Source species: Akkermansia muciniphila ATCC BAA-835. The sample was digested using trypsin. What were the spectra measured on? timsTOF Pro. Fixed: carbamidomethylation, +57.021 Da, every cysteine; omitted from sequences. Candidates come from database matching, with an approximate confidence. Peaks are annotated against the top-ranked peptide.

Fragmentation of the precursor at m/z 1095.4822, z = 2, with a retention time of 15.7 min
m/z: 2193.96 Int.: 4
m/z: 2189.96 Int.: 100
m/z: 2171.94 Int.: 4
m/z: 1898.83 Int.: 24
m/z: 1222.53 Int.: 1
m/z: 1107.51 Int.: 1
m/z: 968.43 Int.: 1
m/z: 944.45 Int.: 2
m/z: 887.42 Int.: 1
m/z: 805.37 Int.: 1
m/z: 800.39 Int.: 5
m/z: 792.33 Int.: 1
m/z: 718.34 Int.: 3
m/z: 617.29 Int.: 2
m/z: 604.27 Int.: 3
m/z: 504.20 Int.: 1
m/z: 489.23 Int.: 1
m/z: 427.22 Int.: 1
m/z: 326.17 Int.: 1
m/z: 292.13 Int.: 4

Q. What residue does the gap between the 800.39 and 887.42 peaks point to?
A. The gap equals 87.03 and corresponds to serine (S), which has a residue mass of 87.03.

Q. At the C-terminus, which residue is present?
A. Arginine [R].

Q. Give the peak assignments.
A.
y4: 489.23
y5: 604.27
y7: 800.39
y8: 887.42
y9: 944.45
y10: 1107.51
y11: 1222.53
y17: 1898.83
b2: 292.13
b4: 504.20
b5: 617.29
b6: 718.34
b7: 805.37
b8: 968.43
prec: 2189.96
int. PDL: 326.17
int. PDLT: 427.22

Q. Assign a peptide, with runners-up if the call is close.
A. YQPDLTSYDYGSPVDEQGR
ID confidence: very high, 99%